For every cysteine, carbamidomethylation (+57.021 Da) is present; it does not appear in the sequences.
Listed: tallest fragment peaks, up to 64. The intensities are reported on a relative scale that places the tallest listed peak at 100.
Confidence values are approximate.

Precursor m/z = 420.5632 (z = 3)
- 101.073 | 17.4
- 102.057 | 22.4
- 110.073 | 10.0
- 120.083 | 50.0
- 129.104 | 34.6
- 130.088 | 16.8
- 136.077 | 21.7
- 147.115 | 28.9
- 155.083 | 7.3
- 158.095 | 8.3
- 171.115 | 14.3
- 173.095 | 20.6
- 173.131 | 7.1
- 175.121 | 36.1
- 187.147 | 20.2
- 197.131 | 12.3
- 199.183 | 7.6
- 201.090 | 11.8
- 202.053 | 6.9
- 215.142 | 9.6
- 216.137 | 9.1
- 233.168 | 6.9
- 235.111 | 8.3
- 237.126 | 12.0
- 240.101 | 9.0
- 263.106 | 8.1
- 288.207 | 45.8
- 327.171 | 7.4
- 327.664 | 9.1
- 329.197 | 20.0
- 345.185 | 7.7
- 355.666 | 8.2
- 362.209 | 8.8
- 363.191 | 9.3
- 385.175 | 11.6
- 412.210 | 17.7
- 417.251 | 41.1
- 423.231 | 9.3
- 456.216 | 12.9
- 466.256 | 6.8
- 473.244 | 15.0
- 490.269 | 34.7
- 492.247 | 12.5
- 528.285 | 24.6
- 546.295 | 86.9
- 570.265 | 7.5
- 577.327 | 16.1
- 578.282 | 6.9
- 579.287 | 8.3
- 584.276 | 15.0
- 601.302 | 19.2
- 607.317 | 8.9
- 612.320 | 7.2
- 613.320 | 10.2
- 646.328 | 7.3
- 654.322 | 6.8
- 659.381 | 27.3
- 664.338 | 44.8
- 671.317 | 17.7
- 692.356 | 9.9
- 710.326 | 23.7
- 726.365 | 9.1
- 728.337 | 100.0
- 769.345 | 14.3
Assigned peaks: 175.121 -> y1+, 288.207 -> y2+, 417.251 -> y3+, 546.295 -> y4+, 659.381 -> y5+, 216.137 -> b2+, 345.185 -> b3+, 173.095 -> b3++, 473.244 -> b4+, 237.126 -> b4++, 601.302 -> b5+, 158.095 -> y1-NH3+, 528.285 -> y4-H2O+, 327.171 -> b3-H2O+, 456.216 -> b4-NH3+, 584.276 -> b5-NH3+, 101.073 -> imm(Q), 102.057 -> imm(E)
Peptide call: KSEQQLEELR, 99%
Modified residues: none
Explained intensity: 37%
Bonds covered: 8 of 9
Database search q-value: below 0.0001
Protein match: Chromosome partition protein Smc (smc, A0A7Z8CXQ5)
Measured neutral mass: 1258.668 Da
Order not fixed by the main ion series: K1-S2

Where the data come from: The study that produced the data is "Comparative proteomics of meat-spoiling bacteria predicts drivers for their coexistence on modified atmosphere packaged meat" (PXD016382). The peptides result from digestion with trypsin. MS2 spectra: HCD, acquired on Q Exactive HF-X.